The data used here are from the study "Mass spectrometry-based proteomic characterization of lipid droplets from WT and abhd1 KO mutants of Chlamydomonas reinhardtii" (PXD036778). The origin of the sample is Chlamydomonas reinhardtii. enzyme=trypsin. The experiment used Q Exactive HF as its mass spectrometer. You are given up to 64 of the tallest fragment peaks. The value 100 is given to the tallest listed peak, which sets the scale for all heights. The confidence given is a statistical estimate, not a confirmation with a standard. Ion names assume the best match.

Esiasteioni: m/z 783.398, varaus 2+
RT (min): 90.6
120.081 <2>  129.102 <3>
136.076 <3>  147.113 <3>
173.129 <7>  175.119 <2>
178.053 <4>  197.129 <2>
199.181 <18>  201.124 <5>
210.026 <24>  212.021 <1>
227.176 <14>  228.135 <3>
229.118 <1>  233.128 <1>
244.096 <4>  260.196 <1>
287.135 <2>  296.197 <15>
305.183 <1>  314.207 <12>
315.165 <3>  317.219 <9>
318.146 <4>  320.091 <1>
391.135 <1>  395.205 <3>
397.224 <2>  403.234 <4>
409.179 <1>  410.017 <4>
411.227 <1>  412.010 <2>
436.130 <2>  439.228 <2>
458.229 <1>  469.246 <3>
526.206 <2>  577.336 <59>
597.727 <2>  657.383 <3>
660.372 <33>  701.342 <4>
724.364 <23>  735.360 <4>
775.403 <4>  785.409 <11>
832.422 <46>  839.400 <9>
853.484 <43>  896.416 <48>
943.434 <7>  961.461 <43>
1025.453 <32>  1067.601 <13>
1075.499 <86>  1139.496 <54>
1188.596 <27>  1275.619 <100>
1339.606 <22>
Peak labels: [(1275.619, "y12-CH4SO"), (1075.499, "y10-CH4SO"), (577.336, "y5"), (1139.496, "y10"), (896.416, "y8"), (832.422, "y8-CH4SO"), (961.461, "y9-CH4SO"), (660.372, "y6-CH4SO"), (1025.453, "y9"), (724.364, "y6"), (1339.606, "y12"), (199.181, "a2"), (296.197, "b3-H2O"), (227.176, "b2"), (314.207, "b3"), (317.219, "y3"), (839.400, "y7"), (318.146, "internal PYG"), (147.113, "y1"), (136.076, "imm. Y"), (129.102, "y1-H2O"), (315.165, "internal SLN"), (260.196, "y2"), (320.091, "internal GDM[Oxidation]")]
Shortlist:
  LLSLNEGDM[Oxidation]PYGIK - confident, 99%
Matched intensity: 76%
Bond coverage: 11 of 13
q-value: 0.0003
Taxon: Chlamydomonas reinhardtii
Measured neutral mass: 1564.781 Da
Residues whose order the peaks leave open: P10-Y11